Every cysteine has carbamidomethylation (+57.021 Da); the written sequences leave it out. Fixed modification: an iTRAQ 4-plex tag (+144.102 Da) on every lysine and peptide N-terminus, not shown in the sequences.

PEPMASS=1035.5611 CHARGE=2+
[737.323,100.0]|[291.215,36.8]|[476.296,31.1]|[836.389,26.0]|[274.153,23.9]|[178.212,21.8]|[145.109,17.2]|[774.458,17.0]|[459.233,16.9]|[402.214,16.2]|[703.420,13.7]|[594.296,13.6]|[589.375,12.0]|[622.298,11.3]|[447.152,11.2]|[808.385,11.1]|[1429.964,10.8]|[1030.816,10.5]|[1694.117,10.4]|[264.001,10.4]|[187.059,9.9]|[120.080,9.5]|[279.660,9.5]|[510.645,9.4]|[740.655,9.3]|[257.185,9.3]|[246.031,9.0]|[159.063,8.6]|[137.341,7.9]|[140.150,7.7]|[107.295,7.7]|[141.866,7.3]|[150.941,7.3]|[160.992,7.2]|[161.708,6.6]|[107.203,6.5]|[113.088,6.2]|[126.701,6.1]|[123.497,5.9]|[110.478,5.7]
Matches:
1. EQGYDVIAYLANIGQK - 99%
Chemical formula: C88[13C]6H148N22[15N]2O28; Calculated monoisotopic mass: 2069.1037 Da; Bond coverage: 11 of 15; Taxon: Mus musculus; Order not fixed by the main ion series: I7-L10, G14-Q15
Labelled peaks:
| m/z | ion |
|---|---|
| 737.323 | b5 |
| 291.215 | y1 |
| 476.296 | y3 |
| 836.389 | b6 |
| 274.153 | b1 |
| 145.109 | tag ion |
| 774.458 | y6 |
| 459.233 | b3 |
| 402.214 | b2 |
| 703.420 | y5 |
| 589.375 | y4 |
| 622.298 | b4 |

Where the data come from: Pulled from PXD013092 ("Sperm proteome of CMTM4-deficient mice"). The sample was obtained from Mus musculus. Sample details: material: sperm; itraq mix: Cmtm4 knockout and wild type. The enzyme used for digestion was trypsin. Data acquired on Q Exactive.